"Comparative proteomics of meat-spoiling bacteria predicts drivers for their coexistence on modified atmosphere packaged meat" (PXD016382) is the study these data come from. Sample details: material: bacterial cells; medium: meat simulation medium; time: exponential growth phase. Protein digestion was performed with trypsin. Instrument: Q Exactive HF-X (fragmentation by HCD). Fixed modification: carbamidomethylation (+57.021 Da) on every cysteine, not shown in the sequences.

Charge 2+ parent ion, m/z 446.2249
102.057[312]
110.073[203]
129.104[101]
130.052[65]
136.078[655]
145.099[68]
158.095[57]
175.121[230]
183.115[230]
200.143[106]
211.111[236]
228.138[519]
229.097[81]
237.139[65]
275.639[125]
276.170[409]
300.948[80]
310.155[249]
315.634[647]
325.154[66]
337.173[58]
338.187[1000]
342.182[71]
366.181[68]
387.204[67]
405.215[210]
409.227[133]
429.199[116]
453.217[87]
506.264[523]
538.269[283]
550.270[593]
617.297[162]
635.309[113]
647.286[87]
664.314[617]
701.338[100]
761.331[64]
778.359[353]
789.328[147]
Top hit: LNNPDYR
How sure: high
Molecular formula: C38H58N12O13; Monoisotopic mass: 890.4246 Da; Precursor mass error: +11.9 ppm; Explained intensity: 53%; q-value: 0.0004; Order not shown by the fragments: none
Assignments: 136.078 [immonium Y], 158.095 [y1-NH3], 175.121 [y1], 200.143 [a2], 211.111 [b2-NH3], 228.138 [b2], 229.097 [internal NN], 275.639 [y4++], 325.154 [b3-NH3], 338.187 [y2], 342.182 [b3], 453.217 [y3], 550.270 [y4], 647.286 [y5-NH3], 664.314 [y5], 761.331 [y6-NH3], 778.359 [y6]